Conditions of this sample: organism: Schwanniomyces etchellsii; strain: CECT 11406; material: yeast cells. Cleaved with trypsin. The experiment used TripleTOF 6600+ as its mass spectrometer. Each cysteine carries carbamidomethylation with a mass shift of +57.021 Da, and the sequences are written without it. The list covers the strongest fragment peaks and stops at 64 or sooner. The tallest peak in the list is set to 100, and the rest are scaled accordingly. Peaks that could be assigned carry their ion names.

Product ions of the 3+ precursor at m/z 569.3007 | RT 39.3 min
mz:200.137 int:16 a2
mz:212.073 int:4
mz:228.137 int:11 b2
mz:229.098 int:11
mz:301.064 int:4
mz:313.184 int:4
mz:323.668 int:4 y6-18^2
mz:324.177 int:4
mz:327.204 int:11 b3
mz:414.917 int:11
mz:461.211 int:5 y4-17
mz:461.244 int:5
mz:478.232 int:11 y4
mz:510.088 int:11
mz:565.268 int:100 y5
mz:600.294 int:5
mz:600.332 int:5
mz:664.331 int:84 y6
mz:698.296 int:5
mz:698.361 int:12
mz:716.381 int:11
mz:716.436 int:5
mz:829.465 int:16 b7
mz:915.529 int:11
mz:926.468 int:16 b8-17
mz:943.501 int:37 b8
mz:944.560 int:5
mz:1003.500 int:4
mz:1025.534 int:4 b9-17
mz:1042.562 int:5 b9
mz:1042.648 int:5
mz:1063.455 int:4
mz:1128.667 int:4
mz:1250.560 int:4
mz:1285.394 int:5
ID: NLVQFINNVVSSSER 0.99
Mods: none | Share of listed intensity explained: 69% | Order not shown by the fragments: N1-L2, Q4-N7, S12-R15